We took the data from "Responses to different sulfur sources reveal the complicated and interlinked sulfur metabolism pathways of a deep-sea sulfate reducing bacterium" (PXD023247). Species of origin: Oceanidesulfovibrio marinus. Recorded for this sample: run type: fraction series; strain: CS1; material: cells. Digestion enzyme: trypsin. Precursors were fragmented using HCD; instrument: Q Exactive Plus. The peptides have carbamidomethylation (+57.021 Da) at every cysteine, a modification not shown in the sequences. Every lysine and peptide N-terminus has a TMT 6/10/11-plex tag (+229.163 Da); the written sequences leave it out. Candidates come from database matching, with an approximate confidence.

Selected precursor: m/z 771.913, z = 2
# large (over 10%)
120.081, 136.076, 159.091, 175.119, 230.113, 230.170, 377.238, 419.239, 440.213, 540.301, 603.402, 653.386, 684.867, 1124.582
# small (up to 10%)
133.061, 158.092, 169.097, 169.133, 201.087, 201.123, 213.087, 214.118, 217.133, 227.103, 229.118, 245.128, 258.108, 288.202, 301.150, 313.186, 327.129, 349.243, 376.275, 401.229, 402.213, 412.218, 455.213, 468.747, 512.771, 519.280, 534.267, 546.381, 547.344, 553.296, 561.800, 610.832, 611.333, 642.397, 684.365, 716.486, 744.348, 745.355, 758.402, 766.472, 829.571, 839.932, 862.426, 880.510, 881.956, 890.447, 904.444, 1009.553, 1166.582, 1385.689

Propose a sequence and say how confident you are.
FYLLNEDPFR
Probability correct: 0.99

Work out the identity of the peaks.
175.119: y1 | 419.239: y3 | 534.267: y4 | 1166.582: y9 | 377.238: b1 | 540.301: b2 | 653.386: b3 | 766.472: b4 | 880.510: b5 | 1009.553: b6 | 1124.582: b7 | 158.092: y1-NH3 | 401.229: y3-H2O | 402.213: y3-NH3 | 349.243: a1 | 213.087: internal-DP | 217.133: internal-PF-CO | 245.128: internal-PF | 120.081: imm(F) | 136.076: imm(Y) | 230.170: intact tag

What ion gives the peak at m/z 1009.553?
It is b6 at m/z 1009.553: the first 6 residues (FYLLNE), charge 1+.